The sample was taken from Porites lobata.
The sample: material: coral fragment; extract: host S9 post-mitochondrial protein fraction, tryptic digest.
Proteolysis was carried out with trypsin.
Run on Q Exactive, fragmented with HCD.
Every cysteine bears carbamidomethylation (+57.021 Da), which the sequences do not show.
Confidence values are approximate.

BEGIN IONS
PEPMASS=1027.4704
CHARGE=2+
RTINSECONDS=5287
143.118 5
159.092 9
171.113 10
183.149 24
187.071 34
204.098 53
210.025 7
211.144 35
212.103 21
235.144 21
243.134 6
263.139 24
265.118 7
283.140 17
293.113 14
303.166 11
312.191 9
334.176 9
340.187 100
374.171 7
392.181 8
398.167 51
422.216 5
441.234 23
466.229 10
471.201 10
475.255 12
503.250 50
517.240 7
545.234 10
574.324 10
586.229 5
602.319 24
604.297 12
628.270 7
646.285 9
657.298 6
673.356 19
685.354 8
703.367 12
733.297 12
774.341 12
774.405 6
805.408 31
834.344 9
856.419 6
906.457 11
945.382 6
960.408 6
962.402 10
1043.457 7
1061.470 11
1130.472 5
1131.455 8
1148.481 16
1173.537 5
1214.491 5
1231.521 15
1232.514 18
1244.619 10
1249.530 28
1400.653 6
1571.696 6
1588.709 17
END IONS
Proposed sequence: GMPNADFTQWTPLEYVAN (prob. 0.99)
Mods: none
Calculated monoisotopic mass: 2052.9251 Da
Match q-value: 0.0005
Termini: one end was not made by the enzyme
Residues the ladder does not order: G1-A5, P12-E14, A17-N18
Labelled peaks: 159.092 -> immonium W, 187.071 -> y2-NH3, 204.098 -> y2, 283.140 -> int(PNA), 303.166 -> y3, 312.191 -> int(TPL), 334.176 -> int(YVA), 340.187 -> int(PLE), 374.171 -> int(EYV-H2O), 392.181 -> int(EYV), 398.167 -> int(PNAD), 441.234 -> int(TPLE), 466.229 -> y4, 471.201 -> b5, 503.250 -> int(PLEY), 517.240 -> int(TQWT), 545.234 -> int(PNADF), 586.229 -> b6, 602.319 -> int(PLEYV), 646.285 -> int(PNADFT), 673.356 -> int(PLEYVA), 733.297 -> b7, 805.408 -> y7, 834.344 -> b8, 906.457 -> y8, 945.382 -> b9-NH3, 962.402 -> b9, 1130.472 -> b10-H2O, 1131.455 -> b10-NH3, 1148.481 -> b10, 1231.521 -> b11-H2O, 1232.514 -> b11-NH3, 1249.530 -> b11, 1588.709 -> b14